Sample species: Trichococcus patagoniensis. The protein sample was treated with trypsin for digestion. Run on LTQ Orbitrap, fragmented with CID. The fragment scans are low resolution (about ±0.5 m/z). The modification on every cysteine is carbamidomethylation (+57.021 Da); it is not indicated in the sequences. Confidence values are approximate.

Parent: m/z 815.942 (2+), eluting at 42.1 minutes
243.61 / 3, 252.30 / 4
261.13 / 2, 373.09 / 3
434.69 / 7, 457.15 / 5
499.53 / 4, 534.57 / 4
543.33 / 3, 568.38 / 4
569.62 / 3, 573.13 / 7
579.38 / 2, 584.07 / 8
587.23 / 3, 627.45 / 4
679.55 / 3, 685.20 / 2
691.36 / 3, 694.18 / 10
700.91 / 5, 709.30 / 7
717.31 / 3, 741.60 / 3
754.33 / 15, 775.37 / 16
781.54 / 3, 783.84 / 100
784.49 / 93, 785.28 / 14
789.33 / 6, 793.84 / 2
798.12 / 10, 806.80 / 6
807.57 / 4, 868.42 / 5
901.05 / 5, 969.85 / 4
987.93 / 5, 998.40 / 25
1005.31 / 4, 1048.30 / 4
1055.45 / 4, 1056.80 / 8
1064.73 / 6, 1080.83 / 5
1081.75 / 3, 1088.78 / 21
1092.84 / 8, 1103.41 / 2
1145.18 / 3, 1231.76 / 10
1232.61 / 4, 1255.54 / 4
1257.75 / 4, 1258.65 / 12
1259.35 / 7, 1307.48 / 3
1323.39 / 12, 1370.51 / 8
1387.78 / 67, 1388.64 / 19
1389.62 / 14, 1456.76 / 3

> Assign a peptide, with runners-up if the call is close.
  RNEILQLMM(+15.99)IEPK - 0.85

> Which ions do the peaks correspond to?
- 373.09: y(3)+
- 1231.76: y(10)+
- 754.33: b(6)+
- 998.40: b(8)+
- 1258.65: b(10)+
- 1387.78: b(11)+
- 1232.61: y(10)+ isotope
- 1388.64: b(11)+ isotope

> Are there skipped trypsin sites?
1 (after R1).

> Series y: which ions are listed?
y3 and y10.